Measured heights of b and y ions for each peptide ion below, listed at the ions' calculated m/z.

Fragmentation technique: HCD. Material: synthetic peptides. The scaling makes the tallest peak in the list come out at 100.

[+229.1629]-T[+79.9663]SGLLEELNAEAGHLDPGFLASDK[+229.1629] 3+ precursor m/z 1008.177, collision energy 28
376.276 24 y1
411.184 13 b1
491.303 2 y2
498.216 2 b2
532.303 3 y8 2+
578.335 7 y3
649.372 10 y4
668.322 5 b4
714.888 15 y11 2+
743.399 9 y12 2+
762.456 8 y5
778.917 7 y13 2+
781.406 6 b5
843.438 4 y14 2+
866.411 30 b14 2+
878.957 3 y15 2+
910.448 5 b6
922.953 25 b15 2+
935.978 5 y16 2+
966.546 4 y7
980.467 100 b16 2+
992.521 5 y17 2+
1039.491 5 b7
1057.042 5 y18 2+
1063.599 81 y8
1121.563 3 y19 2+
1131.038 5 b19 2+
1152.575 4 b8
1178.105 4 y20 2+
1178.625 27 y9
1187.580 3 b20 2+
1223.099 3 b21 2+
1263.158 3 y22 2+
1266.618 3 b9
1291.710 11 y10
1306.674 7 y23 2+
1324.128 4 b23 2+
1337.655 2 b10
1428.768 2 y11
1466.698 4 b11
1485.790 3 y12
1537.735 3 b12
1556.827 2 y13
1594.756 5 b13

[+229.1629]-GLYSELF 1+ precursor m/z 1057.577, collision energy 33
279.170 2 y2
287.192 26 b1
400.276 61 b2
563.339 51 b3
650.371 34 b4
779.414 100 b5
892.498 42 b6

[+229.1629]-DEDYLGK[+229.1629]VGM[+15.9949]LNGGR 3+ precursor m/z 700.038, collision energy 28
589.267 100 b3
640.350 50 b7 2+
689.885 50 b8 2+
755.424 50 y12 2+

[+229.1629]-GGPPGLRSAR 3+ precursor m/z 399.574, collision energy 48
175.119 30 y1
246.156 4 y2
287.192 17 b1
301.690 1 y5 2+
333.188 9 y3
344.213 100 b2
378.727 4 y7 2+
427.254 2 y8 2+
441.266 6 b3
455.764 1 y9 2+
595.340 6 b5
708.424 1 b6
756.448 2 y7

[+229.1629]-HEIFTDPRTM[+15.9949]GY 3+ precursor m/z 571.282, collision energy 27
182.081 5 y1
239.103 4 y2
248.639 10 b2 2+
305.182 21 b3 2+
367.229 7 b1
370.673 7 y6 2+
378.716 11 b4 2+
428.187 1 y7 2+
429.240 4 b5 2+
478.711 1 y8 2+
486.753 18 b6 2+
496.272 42 b2
552.245 3 y9 2+
609.356 53 b3
643.287 1 y5
737.372 5 b10 2+
740.340 100 y6
756.424 12 b4
765.882 6 b11 2+
855.367 10 y7
857.472 2 b5
956.414 20 y8
972.499 16 b6
1103.483 15 y9

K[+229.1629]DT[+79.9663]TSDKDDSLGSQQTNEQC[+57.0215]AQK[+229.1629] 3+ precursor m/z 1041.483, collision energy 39
376.276 100 y1
504.334 52 y2
575.371 51 y3
658.284 14 b9 2+
735.402 59 y4
863.461 31 y5
992.503 21 y6
1106.546 18 y7
1207.594 17 y8

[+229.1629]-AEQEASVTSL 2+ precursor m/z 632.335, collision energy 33
132.102 12 y1
219.134 63 y2
301.207 3 b1
320.182 22 y3
430.250 7 b2
558.308 24 b3
687.351 48 b4
758.388 69 b5
845.420 100 b6
944.489 60 b7
1045.536 29 b8

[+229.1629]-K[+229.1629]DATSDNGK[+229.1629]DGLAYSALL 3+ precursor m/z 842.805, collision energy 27
132.102 7 y1
245.186 80 y2
351.731 67 b2 2+
387.250 7 b3 2+
403.255 7 y4
437.774 13 b4 2+
481.290 7 b5 2+
538.803 87 b6 2+
566.318 7 y5
595.825 13 b7 2+
702.455 7 b2
802.964 20 b9 2+
807.461 13 y8
860.478 100 b10 2+
888.988 13 b11 2+
945.530 47 b12 2+
981.049 67 b13 2+
1062.581 40 b14 2+
1076.599 7 b6
1106.097 40 b15 2+
1141.615 100 b16 2+
1198.157 13 b17 2+
1450.810 7 y12

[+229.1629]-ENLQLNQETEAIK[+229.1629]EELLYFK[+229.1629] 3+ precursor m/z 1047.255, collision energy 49
359.213 66 b1
376.276 31 y1
473.256 100 b2
523.344 21 y2
586.340 52 b3
686.407 38 y3
714.398 73 b4
799.492 11 y4
827.482 18 b5
912.576 2 y5
941.525 15 b6
1069.584 5 b7
1170.661 3 y7
1198.627 5 b8
1299.674 2 b9
1428.717 2 b10
1499.754 2 b11

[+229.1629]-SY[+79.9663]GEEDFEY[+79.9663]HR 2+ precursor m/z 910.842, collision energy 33
175.119 100 y1
312.178 24 y2
317.202 21 b1
555.208 41 y3
560.232 11 b2
746.296 21 b4
831.319 93 y5
875.339 22 b5
946.345 19 y6
990.365 74 b6
1075.388 13 y7
1137.434 9 b7
1266.476 26 b8
1646.565 15 b10

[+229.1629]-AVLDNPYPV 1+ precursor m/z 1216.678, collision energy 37
215.139 25 y2
301.207 70 b1
378.202 1 y3
400.276 72 b2
513.360 25 b3
628.387 100 b4
742.430 54 b5
839.482 15 b6
1002.546 3 b7

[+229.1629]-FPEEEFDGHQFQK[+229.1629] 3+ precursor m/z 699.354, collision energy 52
376.276 53 y1
377.239 100 b1
474.291 5 b2
504.334 20 y2
603.334 22 b3
651.403 13 y3
732.377 19 b4
779.461 3 y4
861.419 11 b5
1008.488 1 b6
1123.515 4 b7
1180.536 2 b8

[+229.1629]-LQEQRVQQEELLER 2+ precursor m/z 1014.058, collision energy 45
175.119 100 y1
304.162 11 y2
343.254 54 b1
417.246 9 y3
471.313 46 b2
530.330 21 y4
556.325 2 b7 2+
600.355 35 b3
620.354 4 b8 2+
659.372 13 y5
684.875 14 b9 2+
714.384 3 y11 2+
728.414 23 b4
749.397 15 b10 2+
788.415 6 y6
805.939 2 b11 2+
884.515 7 b5
916.473 3 y7
1044.532 6 y8
1111.642 6 b7
1143.600 8 y9
1239.701 3 b8
1368.743 6 b9
1497.786 3 b10

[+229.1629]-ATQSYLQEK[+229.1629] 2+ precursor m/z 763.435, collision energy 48
301.207 100 b1
376.276 48 y1
402.255 63 b2
505.318 27 y2
530.314 64 b3
617.346 74 b4
633.377 17 y3
746.461 12 y4
780.409 29 b5